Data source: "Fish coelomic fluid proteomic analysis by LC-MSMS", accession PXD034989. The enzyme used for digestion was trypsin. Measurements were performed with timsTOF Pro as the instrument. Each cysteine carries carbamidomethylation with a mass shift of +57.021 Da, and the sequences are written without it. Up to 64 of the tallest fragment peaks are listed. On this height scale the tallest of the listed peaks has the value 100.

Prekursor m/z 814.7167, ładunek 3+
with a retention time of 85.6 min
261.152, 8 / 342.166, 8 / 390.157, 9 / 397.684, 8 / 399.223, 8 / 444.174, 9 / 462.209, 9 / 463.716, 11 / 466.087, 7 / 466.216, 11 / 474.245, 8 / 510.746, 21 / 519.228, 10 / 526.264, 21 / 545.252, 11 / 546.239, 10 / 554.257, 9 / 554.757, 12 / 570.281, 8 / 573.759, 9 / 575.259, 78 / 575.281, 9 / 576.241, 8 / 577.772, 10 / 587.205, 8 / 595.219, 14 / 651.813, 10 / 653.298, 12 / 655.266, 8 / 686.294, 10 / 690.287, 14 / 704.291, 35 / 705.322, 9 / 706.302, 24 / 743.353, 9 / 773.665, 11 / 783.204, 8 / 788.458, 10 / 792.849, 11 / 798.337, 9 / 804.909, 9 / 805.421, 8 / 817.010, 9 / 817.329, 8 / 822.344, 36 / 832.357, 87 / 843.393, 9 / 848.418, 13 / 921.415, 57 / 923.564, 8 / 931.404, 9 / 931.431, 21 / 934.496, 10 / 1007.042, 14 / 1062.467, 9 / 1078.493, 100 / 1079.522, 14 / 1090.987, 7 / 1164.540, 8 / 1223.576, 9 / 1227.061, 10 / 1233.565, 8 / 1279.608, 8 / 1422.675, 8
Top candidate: ANM(ox)FDINVVSGSIFVQEPGMDR 90%
Elemental formula: C105H164N28O35S2; Theoretical neutral mass: 2441.1355 Da; Precursor mass error: -3.0 ppm; Precursor neutral mass: 2441.128 Da
Marked peaks: 466.216 = y8^2 | 575.259 = y5 | 595.219 = b5 | 686.294 = y6-H2O | 690.287 = b6-H2O | 704.291 = y6 | 822.344 = b7 | 832.357 = y7 | 921.415 = b8 | 931.431 = y8 | 1078.493 = y9 | 1164.540 = b11 | 1233.565 = b12-H2O | 1422.675 = y13